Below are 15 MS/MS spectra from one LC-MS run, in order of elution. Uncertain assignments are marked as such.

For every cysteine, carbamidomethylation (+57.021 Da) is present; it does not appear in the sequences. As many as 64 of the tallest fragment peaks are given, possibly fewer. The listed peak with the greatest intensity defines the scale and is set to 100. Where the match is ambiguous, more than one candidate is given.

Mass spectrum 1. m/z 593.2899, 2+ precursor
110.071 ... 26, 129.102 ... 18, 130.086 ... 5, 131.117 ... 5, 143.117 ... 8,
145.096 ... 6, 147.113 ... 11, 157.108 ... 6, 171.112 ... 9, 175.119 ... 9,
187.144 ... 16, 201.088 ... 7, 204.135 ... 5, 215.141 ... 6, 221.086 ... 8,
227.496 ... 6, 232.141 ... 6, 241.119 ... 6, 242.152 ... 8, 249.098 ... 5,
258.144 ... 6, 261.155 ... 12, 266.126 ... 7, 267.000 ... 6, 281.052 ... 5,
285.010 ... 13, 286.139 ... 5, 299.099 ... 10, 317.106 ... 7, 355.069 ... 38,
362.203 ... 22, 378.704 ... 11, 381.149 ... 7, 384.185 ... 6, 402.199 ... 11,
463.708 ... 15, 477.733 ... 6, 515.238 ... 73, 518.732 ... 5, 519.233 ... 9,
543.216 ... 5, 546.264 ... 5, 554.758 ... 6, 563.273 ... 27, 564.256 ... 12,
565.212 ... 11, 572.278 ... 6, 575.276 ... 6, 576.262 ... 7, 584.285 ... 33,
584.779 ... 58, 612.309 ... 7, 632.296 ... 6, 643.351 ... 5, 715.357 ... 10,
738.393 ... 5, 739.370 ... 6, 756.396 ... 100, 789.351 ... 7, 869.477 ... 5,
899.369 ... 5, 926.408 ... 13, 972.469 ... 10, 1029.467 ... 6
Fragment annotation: none
Candidate peptides: unidentified

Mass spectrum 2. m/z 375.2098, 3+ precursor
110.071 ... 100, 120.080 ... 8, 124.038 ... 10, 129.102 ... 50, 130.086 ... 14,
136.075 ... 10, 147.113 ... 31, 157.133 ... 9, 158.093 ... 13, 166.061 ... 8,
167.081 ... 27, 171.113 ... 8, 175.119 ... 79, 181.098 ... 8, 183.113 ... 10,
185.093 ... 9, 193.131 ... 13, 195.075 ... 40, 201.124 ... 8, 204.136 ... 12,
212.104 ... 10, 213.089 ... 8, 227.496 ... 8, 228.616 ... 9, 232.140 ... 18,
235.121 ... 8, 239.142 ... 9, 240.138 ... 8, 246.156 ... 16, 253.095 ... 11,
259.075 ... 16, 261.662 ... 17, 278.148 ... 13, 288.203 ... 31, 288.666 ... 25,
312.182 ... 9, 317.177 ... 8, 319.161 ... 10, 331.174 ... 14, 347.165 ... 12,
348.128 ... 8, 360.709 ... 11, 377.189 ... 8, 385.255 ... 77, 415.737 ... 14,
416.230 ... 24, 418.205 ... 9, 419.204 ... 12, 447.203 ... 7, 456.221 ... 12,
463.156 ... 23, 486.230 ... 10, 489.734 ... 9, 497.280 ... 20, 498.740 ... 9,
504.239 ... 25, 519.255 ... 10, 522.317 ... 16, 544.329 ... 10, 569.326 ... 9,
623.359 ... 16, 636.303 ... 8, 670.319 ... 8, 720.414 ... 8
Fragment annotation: y1 +K = 147.11, y2 +G = 204.14, y3 +D = 319.16, y4 +H = 456.22, y4++ = 228.62, y5++ +V = 278.15, y6 +D = 670.32, b5 = 569.33, y1-H2O = 129.10, y1-NH3 = 130.09, b2-NH3 = 239.14, imm H = 110.07
Candidate peptides: {"(+26.02)-TKVVDVHDGK": "70%"}

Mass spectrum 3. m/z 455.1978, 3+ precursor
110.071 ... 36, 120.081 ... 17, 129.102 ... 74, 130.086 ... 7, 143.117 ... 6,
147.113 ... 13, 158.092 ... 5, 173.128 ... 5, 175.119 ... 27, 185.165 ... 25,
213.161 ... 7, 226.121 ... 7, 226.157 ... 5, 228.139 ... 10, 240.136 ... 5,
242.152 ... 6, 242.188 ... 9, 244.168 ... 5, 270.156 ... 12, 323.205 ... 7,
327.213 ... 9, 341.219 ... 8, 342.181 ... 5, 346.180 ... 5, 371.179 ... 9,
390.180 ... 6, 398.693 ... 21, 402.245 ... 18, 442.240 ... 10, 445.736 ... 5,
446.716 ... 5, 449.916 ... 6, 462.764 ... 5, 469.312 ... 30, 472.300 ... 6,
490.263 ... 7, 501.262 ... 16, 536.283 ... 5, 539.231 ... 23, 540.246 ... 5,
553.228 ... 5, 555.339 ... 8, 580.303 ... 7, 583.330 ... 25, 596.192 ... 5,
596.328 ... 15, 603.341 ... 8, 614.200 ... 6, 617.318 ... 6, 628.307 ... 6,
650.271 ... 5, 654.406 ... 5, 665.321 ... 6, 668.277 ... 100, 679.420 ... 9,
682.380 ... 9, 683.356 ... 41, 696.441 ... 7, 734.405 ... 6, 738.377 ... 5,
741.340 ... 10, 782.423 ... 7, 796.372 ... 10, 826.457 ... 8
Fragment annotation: y1 +K = 147.11, y4 +PQE = 501.26, b5 = 614.20, y1-H2O = 129.10, y1-NH3 = 130.09, b5-H2O = 596.19, imm H = 110.07, imm F = 120.08
Candidate peptides: {"HCNDSFTPQEK picked at isotope +1": "60%"}

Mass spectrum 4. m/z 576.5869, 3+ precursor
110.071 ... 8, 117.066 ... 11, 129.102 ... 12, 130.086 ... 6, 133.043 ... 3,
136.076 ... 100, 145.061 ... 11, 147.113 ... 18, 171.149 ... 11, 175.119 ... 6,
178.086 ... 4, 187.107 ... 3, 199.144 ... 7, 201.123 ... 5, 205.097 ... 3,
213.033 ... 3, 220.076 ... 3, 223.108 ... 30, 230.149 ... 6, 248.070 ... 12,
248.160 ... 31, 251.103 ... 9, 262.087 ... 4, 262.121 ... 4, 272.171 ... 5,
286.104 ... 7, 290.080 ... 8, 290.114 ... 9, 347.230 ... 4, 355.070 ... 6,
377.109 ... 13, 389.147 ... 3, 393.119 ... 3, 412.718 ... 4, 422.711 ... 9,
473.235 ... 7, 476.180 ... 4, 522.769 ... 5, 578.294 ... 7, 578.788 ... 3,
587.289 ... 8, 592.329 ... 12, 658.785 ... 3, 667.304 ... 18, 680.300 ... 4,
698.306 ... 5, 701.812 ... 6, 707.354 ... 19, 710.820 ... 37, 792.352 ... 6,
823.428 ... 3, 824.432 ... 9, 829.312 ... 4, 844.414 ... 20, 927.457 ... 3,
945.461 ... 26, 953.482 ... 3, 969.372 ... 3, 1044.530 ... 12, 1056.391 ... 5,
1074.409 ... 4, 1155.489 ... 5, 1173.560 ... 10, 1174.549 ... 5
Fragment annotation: y1 +K = 147.11, y2 +T = 248.16, y3 +V = 347.23, y6 +GST = 592.33, y7 +D = 707.35, y8 +H = 844.41, y8++ = 422.71, y9 +T = 945.46, y9++ = 473.24, y10 +V = 1044.53, y10++ = 522.77, y11++ +E = 587.29, y12++ +C = 667.30, y13++ +S = 710.82, y14++ +Y = 792.35, b2 +GS = 145.06, y1-H2O = 129.10, y1-NH3 = 130.09, y2-H2O = 230.15, y9-H2O = 927.46, y13-H2O++ = 701.81, b3-H2O = 290.11, a2 = 117.07, internal-VT = 201.12, internal-SC-CO = 220.08, internal-SY-CO = 223.11, internal-SC = 248.07, internal-SY = 251.10, internal-CE-CO = 262.09, internal-CE = 290.08, internal-SCE = 377.11, internal-CEV = 389.15, internal-SCEV = 476.18, imm H = 110.07, imm C(cam) = 133.04, imm Y = 136.08
Candidate peptides: {"GSYSCEVTHDGSTVTK": "75%"}

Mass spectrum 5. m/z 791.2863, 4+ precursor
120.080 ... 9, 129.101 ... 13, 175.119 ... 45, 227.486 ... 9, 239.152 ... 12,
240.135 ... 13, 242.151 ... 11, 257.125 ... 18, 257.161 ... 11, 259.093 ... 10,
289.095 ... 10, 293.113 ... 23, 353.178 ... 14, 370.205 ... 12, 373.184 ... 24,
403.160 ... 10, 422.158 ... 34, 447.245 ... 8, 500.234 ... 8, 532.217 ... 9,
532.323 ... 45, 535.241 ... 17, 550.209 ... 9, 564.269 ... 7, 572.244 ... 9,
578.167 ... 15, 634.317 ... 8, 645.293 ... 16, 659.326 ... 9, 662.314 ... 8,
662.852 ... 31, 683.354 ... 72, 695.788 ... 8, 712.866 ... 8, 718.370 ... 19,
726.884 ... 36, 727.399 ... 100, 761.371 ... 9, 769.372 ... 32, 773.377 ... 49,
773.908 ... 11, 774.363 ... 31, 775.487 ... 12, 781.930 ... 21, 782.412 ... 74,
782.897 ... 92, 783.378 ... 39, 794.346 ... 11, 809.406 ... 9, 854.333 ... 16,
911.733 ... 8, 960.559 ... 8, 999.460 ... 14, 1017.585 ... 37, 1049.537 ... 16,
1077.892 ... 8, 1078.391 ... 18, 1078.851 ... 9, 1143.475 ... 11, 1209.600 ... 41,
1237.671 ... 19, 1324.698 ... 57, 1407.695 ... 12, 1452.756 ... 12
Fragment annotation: y1 +R = 175.12, y5 = 634.32, y6 +C = 794.35, y9 +PHD = 1143.48, y9++ = 572.24, y11++ +SC = 695.79, y14++ +GEM = 854.33, y18++ = 1077.89, b4 = 578.17, imm F = 120.08, y18++ 13C = 1078.39
Candidate peptides: {"CECQPGFQGDDCGEMSCPHDCHQHGR picked at isotope +1": "90%"}
Protein: Tenascin (TNC, F1MRZ6)
Residues: 454-479

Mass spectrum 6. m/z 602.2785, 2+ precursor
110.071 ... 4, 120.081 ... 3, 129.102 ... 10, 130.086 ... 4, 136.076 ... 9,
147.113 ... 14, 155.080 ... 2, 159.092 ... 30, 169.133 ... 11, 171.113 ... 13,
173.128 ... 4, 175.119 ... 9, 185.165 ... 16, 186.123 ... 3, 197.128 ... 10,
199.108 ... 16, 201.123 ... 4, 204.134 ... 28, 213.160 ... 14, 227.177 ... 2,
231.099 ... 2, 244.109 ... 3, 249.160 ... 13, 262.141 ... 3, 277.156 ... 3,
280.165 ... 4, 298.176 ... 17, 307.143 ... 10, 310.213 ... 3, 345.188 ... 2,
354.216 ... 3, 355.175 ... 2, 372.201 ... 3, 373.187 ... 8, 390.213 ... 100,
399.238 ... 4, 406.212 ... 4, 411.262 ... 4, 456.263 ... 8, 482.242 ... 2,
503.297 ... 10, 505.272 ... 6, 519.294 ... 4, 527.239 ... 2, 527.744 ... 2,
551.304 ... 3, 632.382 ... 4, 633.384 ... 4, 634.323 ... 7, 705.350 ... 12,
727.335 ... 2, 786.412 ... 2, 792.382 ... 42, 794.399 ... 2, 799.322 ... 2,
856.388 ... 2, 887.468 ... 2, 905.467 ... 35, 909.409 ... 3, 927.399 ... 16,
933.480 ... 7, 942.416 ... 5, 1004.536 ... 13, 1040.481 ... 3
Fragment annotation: y1 +K = 147.11, y2 +D = 262.14, y7 = 727.34, y9 +AE = 927.40, y10 +L = 1040.48, b2 +YL = 277.16, b9 = 942.42, y1-H2O = 129.10, y1-NH3 = 130.09, y9-H2O = 909.41, a2 = 249.16, imm Y = 136.08
Candidate peptides: {"YLAEVATGDDK with a sodium ion in place of a proton (+21.982 Da); the site is not settled": "40%"}

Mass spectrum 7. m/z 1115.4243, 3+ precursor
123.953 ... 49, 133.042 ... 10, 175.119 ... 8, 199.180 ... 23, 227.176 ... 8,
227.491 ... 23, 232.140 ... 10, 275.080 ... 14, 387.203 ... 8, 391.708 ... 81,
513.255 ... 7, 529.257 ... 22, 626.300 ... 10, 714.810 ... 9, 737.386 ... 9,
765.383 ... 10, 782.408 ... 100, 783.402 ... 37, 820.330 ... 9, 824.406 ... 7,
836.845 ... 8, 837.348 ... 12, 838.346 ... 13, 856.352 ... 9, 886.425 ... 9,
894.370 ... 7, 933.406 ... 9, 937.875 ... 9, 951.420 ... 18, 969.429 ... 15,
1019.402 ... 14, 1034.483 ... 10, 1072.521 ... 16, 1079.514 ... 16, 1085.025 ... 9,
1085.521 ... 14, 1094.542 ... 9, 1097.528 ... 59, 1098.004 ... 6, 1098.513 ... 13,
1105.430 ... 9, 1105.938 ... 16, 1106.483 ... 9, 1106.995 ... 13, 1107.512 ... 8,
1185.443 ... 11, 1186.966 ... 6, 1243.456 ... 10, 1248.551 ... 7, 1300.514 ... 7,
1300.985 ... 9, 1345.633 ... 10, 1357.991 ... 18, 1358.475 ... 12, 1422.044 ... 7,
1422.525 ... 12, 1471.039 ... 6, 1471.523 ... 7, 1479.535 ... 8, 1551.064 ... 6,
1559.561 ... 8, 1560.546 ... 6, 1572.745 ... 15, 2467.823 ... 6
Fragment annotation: y1 +R = 175.12, y4 +PPC = 529.26, y6 +PR = 782.41, y6++ = 391.71, y8++ +QD = 513.26, y11++ +NCE = 714.81, y13++ +ED = 836.85, y14++ +D = 894.37, y15++ +S = 937.88, y16++ +Y = 1019.40, y18++ +GD = 1105.43, y19++ +C = 1185.44, y22++ +DN(+0.98)D = 1357.99, y23++ +E = 1422.53, y24++ +N = 1479.54, y25++ +C = 1559.56, b2 +LL = 227.18, b3 +C = 387.20, y6-NH3 = 765.38, y24-NH3++ = 1471.04, a2 = 199.18, internal-CN = 275.08, imm C(cam) = 133.04, y13++ 13C = 837.35, y18++ 13C = 1105.94
Candidate peptides: {"LLCNEDN(+0.98)DCGDYSDEDNCEQDPRPPCR": "70%"}

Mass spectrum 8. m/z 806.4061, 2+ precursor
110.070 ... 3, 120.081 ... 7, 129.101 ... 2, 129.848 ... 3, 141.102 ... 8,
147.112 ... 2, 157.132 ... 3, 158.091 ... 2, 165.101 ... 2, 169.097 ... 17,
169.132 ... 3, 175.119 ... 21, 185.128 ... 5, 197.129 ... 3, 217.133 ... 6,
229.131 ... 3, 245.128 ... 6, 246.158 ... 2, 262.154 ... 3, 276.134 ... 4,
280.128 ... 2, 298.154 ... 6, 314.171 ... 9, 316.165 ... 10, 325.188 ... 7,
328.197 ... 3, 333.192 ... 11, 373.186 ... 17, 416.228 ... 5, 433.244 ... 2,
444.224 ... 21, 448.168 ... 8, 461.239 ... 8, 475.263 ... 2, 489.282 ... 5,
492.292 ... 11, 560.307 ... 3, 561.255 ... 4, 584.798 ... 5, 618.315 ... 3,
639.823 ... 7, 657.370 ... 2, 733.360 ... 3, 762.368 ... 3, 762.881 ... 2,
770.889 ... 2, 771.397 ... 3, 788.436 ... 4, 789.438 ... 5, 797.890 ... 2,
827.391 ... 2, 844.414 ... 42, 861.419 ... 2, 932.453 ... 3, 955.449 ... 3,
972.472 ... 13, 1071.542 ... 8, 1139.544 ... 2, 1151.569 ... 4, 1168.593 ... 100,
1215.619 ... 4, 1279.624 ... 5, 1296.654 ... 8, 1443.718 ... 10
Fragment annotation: y1 +R = 175.12, y4 +SQV = 489.28, y5 +E = 618.32, y7 +PE = 844.41, y8 +Q = 972.47, y9 +V = 1071.54, y10 +P = 1168.59, y10++ = 584.80, y11 +Q = 1296.65, y12 +F = 1443.72, y13++ +P = 770.89, b2 +AP = 169.10, b3 +F = 316.17, b4 +Q = 444.22, y1-NH3 = 158.09, y7-NH3 = 827.39, y8-NH3 = 955.45, y10-NH3 = 1151.57, y11-NH3 = 1279.62, y11-H2O++ = 639.82, b3-H2O = 298.15, a2 = 141.10, a4 = 416.23, precursor-NH3++ = 797.89, internal-PV-CO = 169.13, internal-PV = 197.13, internal-PF-CO = 217.13, internal-PF = 245.13, internal-FQ = 276.13, internal-QPV = 325.19, internal-PFQ = 373.19, imm F = 120.08, y13++ 13C = 771.40
Candidate peptides: {"APFQPVQPEESQVR": "99%"}
Protein: Alpha-2-macroglobulin like 1 (A2ML1, F1MB32)
Residues: 721-734

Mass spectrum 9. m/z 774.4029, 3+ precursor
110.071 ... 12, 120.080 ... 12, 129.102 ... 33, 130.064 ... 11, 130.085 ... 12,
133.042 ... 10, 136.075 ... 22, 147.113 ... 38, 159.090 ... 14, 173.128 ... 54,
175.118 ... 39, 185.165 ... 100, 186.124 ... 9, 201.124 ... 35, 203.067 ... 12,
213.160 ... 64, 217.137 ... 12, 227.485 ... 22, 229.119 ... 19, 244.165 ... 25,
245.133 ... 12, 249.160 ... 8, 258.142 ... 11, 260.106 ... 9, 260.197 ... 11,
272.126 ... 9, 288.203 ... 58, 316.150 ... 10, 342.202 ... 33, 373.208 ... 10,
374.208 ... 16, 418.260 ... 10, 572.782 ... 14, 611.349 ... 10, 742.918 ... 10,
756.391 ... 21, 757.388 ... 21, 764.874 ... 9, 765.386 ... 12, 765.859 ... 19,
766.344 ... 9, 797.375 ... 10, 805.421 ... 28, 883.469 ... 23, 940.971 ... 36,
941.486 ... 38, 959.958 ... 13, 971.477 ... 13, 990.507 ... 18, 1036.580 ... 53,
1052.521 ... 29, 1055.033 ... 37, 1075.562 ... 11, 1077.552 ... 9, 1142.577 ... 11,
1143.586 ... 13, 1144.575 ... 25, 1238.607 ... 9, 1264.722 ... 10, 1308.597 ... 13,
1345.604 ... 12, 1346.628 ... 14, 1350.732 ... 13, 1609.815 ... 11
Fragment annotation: y1 +K = 147.11, y2 +I = 260.20, y4 +SA = 418.26, y10 = 1036.58, y12++ +GK = 611.35, y13 +E = 1350.73, y15 +CV = 1609.82, y15++ = 805.42, y17++ +GV = 883.47, y18++ +N(+0.98) = 940.97, y19++ +V = 990.51, y20++ +E = 1055.03, b2 +IV = 213.16, b3 +E = 342.20, b9 = 971.48, y1-H2O = 129.10, y1-NH3 = 130.09, y4-NH3++ = 201.12, a2 = 185.17, internal-GK = 186.12, internal-VE = 229.12, internal-VSA = 258.14, internal-VC = 260.11, internal-VN(+0.98)G = 272.13, imm H = 110.07, imm C(cam) = 133.04
Candidate peptides: {"IVEVN(+0.98)GVCVEGKPHGEVVSAIK": "90%"}

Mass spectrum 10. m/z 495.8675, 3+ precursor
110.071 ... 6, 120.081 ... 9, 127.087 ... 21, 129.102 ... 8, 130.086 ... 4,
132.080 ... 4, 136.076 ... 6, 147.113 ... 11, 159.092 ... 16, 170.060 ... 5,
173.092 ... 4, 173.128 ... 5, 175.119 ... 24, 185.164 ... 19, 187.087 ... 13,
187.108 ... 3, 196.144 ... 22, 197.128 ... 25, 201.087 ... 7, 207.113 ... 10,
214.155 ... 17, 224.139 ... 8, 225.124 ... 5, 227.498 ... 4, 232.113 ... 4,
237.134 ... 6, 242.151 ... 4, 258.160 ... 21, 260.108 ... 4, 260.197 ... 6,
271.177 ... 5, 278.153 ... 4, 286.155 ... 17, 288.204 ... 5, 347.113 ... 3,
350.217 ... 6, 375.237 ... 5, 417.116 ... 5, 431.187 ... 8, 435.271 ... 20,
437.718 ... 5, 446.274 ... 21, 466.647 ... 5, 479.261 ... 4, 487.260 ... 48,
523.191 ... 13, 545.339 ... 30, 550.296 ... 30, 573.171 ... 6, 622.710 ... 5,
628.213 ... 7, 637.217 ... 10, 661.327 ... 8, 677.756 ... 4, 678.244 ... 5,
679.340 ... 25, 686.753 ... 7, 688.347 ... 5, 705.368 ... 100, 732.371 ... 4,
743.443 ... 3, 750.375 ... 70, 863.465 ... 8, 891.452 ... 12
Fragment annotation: y1 +K = 147.11, y2 +M = 278.15, y10++ = 637.22, y11++ +V = 686.75, y1-H2O = 129.10, y1-NH3 = 130.09, y10-H2O++ = 628.21, y11-H2O++ = 677.76, y11-NH3++ = 678.24, a2 = 185.16, imm F = 120.08, imm Y = 136.08
Candidate peptides: {"LVSSENFDDYMK + a calcium ion in place of two protons (+37.947 Da) (site open)": "40%"}

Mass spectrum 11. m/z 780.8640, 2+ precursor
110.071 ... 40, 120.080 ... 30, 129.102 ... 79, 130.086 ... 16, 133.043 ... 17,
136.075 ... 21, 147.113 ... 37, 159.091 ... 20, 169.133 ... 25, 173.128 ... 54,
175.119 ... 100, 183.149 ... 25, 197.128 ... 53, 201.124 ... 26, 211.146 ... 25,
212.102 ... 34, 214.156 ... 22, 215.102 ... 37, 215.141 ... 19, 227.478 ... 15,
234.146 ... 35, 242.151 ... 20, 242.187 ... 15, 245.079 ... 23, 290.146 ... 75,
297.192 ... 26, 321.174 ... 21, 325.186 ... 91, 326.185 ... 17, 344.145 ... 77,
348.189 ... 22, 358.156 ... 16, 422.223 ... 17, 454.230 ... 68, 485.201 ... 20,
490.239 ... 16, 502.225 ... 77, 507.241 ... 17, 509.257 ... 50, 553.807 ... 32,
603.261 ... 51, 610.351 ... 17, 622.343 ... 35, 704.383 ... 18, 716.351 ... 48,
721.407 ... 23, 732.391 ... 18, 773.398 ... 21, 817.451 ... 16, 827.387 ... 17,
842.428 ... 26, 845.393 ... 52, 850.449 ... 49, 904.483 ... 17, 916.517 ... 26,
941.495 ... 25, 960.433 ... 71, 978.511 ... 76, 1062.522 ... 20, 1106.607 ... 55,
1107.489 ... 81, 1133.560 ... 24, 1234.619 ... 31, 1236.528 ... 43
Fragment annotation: y1 +R = 175.12, y2 +D = 290.15, y4 +PD = 502.23, y5 +T = 603.26, y6 +I = 716.35, y7 +E = 845.39, y8 +D = 960.43, y9 +F = 1107.49, y10 +E = 1236.53, b2 +(+26.02)-LG = 197.13, b3 +Q = 325.19, b4 +E = 454.23, y4-NH3 = 485.20, y7-H2O = 827.39, a2 = 169.13, a3 = 297.19, imm F = 120.08
Candidate peptides: {"(+26.02)-LGQEFDEITPDDR": "90%"}
Protein: Fatty acid-binding protein, adipocyte (FABP4, P48035)
Residues: 67-79

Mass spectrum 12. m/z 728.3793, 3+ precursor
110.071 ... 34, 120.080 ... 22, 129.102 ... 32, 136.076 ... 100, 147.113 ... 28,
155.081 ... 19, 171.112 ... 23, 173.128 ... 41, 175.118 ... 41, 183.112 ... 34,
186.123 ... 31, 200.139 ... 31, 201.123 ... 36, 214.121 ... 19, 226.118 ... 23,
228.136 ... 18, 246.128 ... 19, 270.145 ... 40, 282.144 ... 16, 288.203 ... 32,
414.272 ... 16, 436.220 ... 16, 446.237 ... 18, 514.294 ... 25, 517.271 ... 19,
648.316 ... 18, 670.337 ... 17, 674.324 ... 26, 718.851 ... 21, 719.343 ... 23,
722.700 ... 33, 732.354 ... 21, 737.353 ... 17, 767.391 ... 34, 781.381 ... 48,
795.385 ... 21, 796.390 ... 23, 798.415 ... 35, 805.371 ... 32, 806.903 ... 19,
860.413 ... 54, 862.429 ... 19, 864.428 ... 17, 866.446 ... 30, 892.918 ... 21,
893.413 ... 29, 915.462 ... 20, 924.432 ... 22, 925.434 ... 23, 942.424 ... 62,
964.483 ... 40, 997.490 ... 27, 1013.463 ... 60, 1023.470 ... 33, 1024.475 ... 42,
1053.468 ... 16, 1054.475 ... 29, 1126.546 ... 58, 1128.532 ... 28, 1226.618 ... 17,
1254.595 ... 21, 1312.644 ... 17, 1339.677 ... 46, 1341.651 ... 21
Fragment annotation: y1 +R = 175.12, y2 +L = 288.20, y6 = 798.42, y12 = 1339.68, y12++ = 670.34, y14++ +CI = 806.90, b2 +QV = 228.14, b3-NH3 = 282.14, b10-H2O = 997.49, b13-NH3 = 1254.60, a2 = 200.14, imm H = 110.07, imm F = 120.08
Candidate peptides: {"QVAATVCIN(+0.98)GANAIHEFPLR picked at isotope +1": "25%"}

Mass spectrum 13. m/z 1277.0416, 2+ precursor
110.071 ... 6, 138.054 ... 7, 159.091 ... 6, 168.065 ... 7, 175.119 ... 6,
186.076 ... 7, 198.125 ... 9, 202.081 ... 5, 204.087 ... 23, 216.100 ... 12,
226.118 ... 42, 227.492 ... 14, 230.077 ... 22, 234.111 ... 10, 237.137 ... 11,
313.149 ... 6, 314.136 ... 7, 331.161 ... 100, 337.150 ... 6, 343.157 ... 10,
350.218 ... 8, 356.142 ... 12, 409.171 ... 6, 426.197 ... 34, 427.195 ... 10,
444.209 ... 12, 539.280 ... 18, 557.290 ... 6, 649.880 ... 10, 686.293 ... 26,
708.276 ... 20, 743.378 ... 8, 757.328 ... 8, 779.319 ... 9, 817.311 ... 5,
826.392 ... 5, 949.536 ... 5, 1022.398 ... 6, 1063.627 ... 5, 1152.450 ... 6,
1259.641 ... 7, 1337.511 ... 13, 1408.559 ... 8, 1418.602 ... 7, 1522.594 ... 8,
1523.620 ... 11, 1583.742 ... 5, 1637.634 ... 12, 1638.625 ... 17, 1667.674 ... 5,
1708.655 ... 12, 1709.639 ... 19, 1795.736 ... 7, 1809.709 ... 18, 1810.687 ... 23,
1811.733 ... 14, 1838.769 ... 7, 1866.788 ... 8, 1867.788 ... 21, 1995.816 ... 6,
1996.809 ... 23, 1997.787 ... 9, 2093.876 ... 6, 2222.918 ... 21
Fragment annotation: y2 +QS = 234.11, y3 +P = 331.16, y6 +PEE = 686.29, y7 +A = 757.33, y15 = 1523.62, y16 +D = 1638.63, y19 +WTA = 1996.81, b2 +DN = 230.08, b3 +L = 343.16, b4 +T = 444.21, b5 +L = 557.29, b6 +W = 743.38, b18 = 1867.79, b20 +PE = 2093.88, b21 +E = 2222.92, y2-H2O = 216.10, y3-H2O = 313.15, y3-NH3 = 314.14, b4-H2O = 426.20, b5-H2O = 539.28, b7-H2O = 826.39, a2 = 202.08, internal-PQ = 226.12, internal-PEE = 356.14, imm H = 110.07, imm W = 159.09
Candidate peptides: {"DNLTLWTADHAGEEGGEAPEEPQS": "75%"}

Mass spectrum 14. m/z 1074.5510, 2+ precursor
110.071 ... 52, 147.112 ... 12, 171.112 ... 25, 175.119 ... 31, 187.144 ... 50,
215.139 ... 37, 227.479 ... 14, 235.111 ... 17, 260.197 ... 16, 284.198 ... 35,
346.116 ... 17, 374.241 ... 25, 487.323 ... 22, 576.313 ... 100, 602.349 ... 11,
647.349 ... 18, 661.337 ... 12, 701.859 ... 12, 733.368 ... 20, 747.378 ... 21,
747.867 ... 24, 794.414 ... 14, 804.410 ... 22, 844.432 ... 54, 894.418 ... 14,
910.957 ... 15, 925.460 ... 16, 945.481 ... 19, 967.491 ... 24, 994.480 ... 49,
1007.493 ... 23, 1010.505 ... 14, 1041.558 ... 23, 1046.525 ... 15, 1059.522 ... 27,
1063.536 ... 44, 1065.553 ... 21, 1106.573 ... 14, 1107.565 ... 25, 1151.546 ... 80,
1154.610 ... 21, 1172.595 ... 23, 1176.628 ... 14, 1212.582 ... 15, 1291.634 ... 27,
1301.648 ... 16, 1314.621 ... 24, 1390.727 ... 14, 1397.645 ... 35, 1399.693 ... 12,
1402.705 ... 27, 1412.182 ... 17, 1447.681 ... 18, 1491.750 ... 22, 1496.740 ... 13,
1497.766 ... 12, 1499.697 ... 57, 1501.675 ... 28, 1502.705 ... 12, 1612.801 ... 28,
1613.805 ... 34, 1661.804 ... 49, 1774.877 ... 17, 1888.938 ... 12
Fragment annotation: y1 +K = 147.11, y2 +L = 260.20, y3 +N = 374.24, y4 +I = 487.32, y5 +D = 602.35, y9 = 1063.54, y10 +I = 1176.63, y11 +D = 1291.63, y12 +V = 1390.73, y13 +T = 1491.75, y16++ +SNQ = 910.96, y17++ +L = 967.49, b2 +TI = 215.14, b13 = 1447.68, b15 +VD = 1661.80, b16 +I = 1774.88, b17 +N = 1888.94, y9-NH3 = 1046.53, a2 = 187.14, precursor-H2O++ = 1065.55
Candidate peptides: {"TILSNQTVDIPENVDINLK plus a sodium ion in place of a proton (+21.982 Da), site not determined": "90%"}

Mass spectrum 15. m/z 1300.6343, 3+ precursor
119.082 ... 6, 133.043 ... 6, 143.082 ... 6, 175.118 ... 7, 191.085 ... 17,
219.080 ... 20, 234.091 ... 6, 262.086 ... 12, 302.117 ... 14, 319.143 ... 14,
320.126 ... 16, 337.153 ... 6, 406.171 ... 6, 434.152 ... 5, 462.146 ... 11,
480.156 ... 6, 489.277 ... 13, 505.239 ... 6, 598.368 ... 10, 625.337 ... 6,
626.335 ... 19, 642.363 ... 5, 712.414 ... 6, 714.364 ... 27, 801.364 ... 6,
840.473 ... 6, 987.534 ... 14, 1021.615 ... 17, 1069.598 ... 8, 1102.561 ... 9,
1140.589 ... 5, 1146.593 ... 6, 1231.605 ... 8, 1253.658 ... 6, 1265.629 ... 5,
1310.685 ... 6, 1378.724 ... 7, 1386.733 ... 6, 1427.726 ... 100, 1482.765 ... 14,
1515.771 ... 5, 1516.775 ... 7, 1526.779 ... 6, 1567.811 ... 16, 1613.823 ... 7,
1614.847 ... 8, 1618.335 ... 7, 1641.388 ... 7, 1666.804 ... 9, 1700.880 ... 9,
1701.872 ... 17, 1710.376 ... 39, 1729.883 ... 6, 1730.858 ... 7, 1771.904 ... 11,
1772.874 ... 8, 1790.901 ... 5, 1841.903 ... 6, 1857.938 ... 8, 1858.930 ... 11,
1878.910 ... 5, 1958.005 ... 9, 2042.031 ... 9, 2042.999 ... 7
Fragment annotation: y1 +R = 175.12, y5 = 489.28, y6 +H = 626.34, y8 +TI = 840.47, y9 +F = 987.53, y10 +D = 1102.56, y11 +E = 1231.61, y13 +PV = 1427.73, y13++ = 714.36, y14 +V = 1526.78, y15 +S = 1613.82, y16 +S = 1700.88, y17 +A = 1771.90, y20 +GNV = 2042.03, y22++ +HI = 1146.59, y24++ +LT = 1253.66, y28++ = 1482.77, y30++ +GL = 1567.81, y31++ +T = 1618.34, y33++ +PS = 1710.38, b2 +SM = 219.08, b3 +T = 320.13, b4 +C = 480.16, y33-NH3++ = 1701.87, b3-H2O = 302.12, b4-H2O = 462.15, a2 = 191.09, internal-TC-CO = 234.09, internal-TC = 262.09, imm C(cam) = 133.04
Candidate peptides: {"SMTCPSTGLTEDILTHIGNVASSVPVEDFTIHGGLSR picked at isotope +1": "99%"}

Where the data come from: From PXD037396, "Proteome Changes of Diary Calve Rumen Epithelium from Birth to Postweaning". Biological source: Bos taurus. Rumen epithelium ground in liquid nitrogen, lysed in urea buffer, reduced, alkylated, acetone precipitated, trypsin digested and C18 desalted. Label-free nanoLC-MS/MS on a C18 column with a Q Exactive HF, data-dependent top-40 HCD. Experimental condition: strain: Holstein; material: rumen epithelium. The peptides come from proteins digested with trypsin. For these measurements the instrument was Q Exactive HF and fragmentation was done by HCD.